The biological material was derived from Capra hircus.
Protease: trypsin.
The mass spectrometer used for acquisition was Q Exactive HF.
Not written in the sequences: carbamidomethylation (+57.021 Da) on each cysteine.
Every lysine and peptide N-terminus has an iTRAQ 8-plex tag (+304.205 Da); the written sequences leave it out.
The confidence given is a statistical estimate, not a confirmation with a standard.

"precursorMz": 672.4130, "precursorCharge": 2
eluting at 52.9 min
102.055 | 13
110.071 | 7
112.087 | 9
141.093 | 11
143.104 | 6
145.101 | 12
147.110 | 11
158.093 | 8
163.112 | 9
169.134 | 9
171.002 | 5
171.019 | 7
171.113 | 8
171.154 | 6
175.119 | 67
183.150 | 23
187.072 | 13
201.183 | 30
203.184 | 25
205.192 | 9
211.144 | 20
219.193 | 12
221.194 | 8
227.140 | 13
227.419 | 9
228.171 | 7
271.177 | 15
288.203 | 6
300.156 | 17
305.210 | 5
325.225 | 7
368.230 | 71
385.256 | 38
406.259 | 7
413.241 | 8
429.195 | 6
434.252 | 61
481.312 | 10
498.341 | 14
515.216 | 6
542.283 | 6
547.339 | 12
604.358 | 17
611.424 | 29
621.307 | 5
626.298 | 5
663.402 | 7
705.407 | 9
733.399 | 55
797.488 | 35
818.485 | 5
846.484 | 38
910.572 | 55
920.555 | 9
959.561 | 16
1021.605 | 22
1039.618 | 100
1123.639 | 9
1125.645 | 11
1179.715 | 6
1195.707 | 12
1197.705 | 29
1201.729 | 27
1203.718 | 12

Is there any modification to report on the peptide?
No, there is none to report.

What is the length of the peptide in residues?
The peptide is 9 residues long.

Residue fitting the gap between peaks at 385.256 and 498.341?
Taking the difference yields 113.085, in agreement with leucine or isoleucine (L/I), residue mass 113.084.

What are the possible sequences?
ELGELLPLR 0.99

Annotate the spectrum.
y1: 175.119
y2: 288.203
y3: 385.256
y4: 498.341
y5: 611.424
y7: 797.488
y8: 910.572
b1: 434.252
b2: 547.339
b3: 604.358
b4: 733.399
b5: 846.484
b6: 959.561
y1-NH3: 158.093
y2-NH3: 271.177
y3-NH3: 368.230
y4-NH3: 481.312
a1: 406.259
a4: 705.407
p-H2O 2+: 663.402
int(LG): 171.113
int(LP-CO): 183.150
int(GE): 187.072
int(LP): 211.144
int(LGE): 300.156
int(LGEL): 413.241
imm. E: 102.055
imm. R-NH3: 112.087